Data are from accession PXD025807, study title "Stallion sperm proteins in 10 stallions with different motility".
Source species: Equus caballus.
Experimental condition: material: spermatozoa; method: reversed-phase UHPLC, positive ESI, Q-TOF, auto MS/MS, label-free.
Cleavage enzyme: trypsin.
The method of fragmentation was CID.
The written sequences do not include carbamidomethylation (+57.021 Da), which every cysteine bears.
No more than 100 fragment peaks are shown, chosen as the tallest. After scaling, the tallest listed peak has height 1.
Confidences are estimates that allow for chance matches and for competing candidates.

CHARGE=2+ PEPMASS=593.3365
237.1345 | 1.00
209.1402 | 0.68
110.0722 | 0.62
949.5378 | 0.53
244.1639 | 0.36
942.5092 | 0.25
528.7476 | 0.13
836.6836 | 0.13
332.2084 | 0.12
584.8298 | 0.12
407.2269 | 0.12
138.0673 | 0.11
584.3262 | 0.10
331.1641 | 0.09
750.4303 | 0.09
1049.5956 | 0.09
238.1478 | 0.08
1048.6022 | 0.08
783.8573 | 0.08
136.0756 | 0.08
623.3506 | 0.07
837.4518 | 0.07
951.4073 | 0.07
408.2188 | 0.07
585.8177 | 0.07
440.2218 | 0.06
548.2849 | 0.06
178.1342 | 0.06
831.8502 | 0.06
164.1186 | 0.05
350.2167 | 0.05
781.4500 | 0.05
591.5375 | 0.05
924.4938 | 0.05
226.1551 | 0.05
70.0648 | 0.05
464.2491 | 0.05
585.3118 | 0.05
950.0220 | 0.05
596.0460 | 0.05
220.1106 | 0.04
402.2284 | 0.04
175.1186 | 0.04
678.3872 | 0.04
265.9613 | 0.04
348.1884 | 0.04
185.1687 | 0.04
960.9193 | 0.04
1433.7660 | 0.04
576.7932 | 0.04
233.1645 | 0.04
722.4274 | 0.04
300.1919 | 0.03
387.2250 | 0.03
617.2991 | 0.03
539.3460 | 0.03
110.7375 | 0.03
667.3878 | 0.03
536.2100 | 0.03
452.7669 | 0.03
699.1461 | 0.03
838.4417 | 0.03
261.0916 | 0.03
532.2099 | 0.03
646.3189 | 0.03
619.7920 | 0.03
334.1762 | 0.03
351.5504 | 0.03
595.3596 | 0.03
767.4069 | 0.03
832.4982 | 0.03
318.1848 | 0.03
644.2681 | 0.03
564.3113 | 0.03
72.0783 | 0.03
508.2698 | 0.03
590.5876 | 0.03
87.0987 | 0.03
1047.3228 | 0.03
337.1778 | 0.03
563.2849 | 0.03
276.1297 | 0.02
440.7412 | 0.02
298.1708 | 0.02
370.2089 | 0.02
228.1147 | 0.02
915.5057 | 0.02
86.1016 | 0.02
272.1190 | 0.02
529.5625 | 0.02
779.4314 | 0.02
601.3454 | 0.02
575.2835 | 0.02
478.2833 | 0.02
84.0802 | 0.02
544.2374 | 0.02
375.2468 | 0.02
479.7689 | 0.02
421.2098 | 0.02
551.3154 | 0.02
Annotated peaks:
ion	m/z
y2 +PK	244.1639
y3 +Y	407.2269
y4 +G	464.2491
y9	949.5378
y10 +V	1048.6022
b2 +HV	237.1345
b3 +I	350.2167
b6 +SSV	623.3506
b7 +V	722.4274
b8 +G	779.4314
b9 +Y	942.5092
y2-H2O	226.1551
b3-H2O	332.2084
b9-H2O	924.4938
a2	209.1402
a6	595.3596
precursor-H2O²⁺	584.3262
precursor-NH3²⁺	584.8298
int. VIS	300.1919
int. VISS	387.2250
imm(P)	70.0648
imm(V)	72.0783
imm(K-NH3)	84.0802
imm(H)	110.0722
imm(Y)	136.0756
Call: HVISSVVGYPK
Estimated confidence: secure, 99%
Modifications: none
Backbone bonds with an ion: 7 of 10
Protein's organism: Equus caballus
Observed mass: 1184.658 Da